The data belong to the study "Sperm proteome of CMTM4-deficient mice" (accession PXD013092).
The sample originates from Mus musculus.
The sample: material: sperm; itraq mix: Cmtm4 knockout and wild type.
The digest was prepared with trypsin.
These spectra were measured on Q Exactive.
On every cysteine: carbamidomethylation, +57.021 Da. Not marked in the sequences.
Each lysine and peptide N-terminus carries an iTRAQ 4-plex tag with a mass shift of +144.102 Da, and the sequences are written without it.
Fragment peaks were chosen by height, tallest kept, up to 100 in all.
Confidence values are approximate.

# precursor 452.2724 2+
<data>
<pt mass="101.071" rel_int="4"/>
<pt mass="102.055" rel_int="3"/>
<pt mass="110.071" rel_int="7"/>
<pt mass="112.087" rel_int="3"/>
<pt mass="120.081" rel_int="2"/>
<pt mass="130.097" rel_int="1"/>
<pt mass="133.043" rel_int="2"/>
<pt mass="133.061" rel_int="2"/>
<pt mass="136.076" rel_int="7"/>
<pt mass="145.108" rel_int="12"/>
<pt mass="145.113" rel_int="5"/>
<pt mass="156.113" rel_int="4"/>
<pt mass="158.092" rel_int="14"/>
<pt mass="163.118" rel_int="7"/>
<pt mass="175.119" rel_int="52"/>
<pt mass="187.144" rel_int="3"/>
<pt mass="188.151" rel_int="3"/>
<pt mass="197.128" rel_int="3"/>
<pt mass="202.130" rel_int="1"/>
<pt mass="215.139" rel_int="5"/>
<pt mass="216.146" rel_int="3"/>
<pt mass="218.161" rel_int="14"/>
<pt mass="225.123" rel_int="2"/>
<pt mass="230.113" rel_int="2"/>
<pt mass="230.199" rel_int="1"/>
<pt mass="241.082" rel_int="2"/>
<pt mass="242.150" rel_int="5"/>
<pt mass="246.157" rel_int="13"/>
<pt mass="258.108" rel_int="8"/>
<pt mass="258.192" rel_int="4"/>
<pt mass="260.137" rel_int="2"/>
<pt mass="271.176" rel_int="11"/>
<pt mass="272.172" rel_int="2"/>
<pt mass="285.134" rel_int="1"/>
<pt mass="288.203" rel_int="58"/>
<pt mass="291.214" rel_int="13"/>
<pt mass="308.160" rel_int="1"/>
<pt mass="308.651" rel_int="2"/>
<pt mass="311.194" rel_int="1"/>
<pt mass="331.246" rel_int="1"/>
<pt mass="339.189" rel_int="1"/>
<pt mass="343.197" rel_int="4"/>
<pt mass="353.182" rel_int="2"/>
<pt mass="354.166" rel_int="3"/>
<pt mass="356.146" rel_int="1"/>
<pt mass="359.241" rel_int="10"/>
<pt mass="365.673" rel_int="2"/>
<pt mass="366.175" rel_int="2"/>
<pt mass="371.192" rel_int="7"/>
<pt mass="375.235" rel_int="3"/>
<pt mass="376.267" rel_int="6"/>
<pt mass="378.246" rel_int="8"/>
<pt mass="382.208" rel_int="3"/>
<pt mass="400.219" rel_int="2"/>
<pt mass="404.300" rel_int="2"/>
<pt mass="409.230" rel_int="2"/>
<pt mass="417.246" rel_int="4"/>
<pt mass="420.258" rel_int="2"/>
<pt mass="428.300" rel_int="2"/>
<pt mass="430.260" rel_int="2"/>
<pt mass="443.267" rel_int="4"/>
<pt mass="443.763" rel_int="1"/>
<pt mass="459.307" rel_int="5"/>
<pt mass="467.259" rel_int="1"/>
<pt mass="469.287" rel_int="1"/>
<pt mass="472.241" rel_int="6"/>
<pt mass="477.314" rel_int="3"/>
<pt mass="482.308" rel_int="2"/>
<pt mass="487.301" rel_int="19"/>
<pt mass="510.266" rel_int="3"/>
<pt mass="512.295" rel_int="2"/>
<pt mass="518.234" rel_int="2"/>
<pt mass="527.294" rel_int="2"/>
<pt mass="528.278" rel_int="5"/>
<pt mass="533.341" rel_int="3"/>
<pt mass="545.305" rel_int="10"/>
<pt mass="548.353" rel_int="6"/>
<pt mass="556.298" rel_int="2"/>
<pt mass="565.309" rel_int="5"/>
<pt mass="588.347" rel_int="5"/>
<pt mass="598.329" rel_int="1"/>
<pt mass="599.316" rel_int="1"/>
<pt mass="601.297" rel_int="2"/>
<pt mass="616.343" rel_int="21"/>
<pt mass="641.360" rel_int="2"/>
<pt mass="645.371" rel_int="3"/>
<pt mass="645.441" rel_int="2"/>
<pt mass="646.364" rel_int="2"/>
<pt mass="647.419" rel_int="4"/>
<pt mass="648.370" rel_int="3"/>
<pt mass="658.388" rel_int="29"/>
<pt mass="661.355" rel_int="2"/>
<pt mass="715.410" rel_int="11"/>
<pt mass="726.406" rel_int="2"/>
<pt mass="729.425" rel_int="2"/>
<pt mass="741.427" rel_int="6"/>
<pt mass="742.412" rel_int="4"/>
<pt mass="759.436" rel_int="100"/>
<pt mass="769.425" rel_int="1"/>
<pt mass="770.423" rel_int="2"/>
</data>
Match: TLGEIAR 90%
Modified residues: only the fixed ones
Formula: C36[13C]3H70N11[15N]O12
Precursor mass error: -0.5 ppm
Explained intensity: 29%
Bonds covered: 5 of 6
Source protein: S phase cyclin A-associated protein in the ER (Scaper, F8VQ70)
Protein positions: 934-940
Organism: Mus musculus
Precursor neutral mass: 902.530 Da
Residues whose order the peaks leave open: G3-E4
Peak assignments:
- 175.119: y1
- 658.388: b5
- 218.161: a1
- 158.092: y1-17
- 246.157: b1
- 145.108: whole tag
- 545.305: b4
- 359.241: b2
- 371.192: int(GEIA)
- 528.278: y5-17
- 443.267: precursor-18^2
- 112.087: imm. R-17
- 102.055: imm. E
- 641.360: y6-17
- 527.294: b4-18
- 729.425: b6
- 331.246: a2
- 443.763: precursor-17^2